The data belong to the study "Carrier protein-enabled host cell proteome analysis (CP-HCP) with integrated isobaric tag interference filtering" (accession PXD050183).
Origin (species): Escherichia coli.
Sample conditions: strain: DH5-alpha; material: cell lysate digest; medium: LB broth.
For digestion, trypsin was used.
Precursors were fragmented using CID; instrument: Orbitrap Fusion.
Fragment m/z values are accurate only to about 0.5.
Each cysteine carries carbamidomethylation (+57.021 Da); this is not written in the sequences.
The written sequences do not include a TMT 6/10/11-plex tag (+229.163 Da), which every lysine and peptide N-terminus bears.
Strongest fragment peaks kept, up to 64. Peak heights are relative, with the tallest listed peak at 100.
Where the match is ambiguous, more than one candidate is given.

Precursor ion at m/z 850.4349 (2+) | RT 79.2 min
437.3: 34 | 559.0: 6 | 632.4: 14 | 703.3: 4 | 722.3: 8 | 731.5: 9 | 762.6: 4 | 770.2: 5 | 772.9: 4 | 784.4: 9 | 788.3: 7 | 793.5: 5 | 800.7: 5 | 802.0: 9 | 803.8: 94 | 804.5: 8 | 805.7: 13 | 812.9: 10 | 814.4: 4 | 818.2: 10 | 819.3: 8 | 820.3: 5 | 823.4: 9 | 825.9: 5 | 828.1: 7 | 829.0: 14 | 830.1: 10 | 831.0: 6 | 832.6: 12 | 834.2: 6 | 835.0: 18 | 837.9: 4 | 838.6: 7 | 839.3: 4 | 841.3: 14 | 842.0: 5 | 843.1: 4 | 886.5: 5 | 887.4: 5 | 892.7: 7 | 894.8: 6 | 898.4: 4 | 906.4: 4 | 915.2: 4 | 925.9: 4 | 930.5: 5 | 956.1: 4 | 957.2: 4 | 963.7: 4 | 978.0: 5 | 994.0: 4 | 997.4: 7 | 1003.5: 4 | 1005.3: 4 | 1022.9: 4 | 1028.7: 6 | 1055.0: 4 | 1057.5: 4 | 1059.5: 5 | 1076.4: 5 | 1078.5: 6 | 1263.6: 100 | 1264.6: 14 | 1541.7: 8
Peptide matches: {"TLCVVQEGFPTYG": 0.80, "something unlisted": 0.20}
Fragment ions:
437.3: 34 = y4 | 559.0: 6 = unknown | 632.4: 14 = unknown | 703.3: 4 = b4 | 722.3: 8 = unknown | 731.5: 9 = unknown | 762.6: 4 = unknown | 770.2: 5 = y7 | 772.9: 4 = unknown | 784.4: 9 = b5-H2O | 788.3: 7 = unknown | 793.5: 5 = unknown | 800.7: 5 = unknown | 802.0: 9 = unknown | 803.8: 94 = unknown | 804.5: 8 = unknown | 805.7: 13 = unknown | 812.9: 10 = unknown | 814.4: 4 = unknown | 818.2: 10 = unknown | 819.3: 8 = unknown | 820.3: 5 = unknown | 823.4: 9 = unknown | 825.9: 5 = unknown | 828.1: 7 = unknown | 829.0: 14 = unknown | 830.1: 10 = unknown | 831.0: 6 = unknown | 832.6: 12 = unknown | 834.2: 6 = unknown | 835.0: 18 = unknown | 837.9: 4 = unknown | 838.6: 7 = unknown | 839.3: 4 = unknown | 841.3: 14 = precursor-H2O++ | 842.0: 5 = unknown | 843.1: 4 = unknown | 886.5: 5 = unknown | 887.4: 5 = unknown | 892.7: 7 = unknown | 894.8: 6 = unknown | 898.4: 4 = y8 | 906.4: 4 = unknown | 915.2: 4 = unknown | 925.9: 4 = unknown | 930.5: 5 = b6 | 956.1: 4 = unknown | 957.2: 4 = unknown | 963.7: 4 = unknown | 978.0: 5 = unknown | 994.0: 4 = unknown | 997.4: 7 = y9 | 1003.5: 4 = unknown | 1005.3: 4 = unknown | 1022.9: 4 = unknown | 1028.7: 6 = unknown | 1055.0: 4 = unknown | 1057.5: 4 = unknown | 1059.5: 5 = b7 | 1076.4: 5 = unknown | 1078.5: 6 = y10-H2O | 1263.6: 100 = b9 | 1264.6: 14 = b9 iso1 | 1541.7: 8 = unknown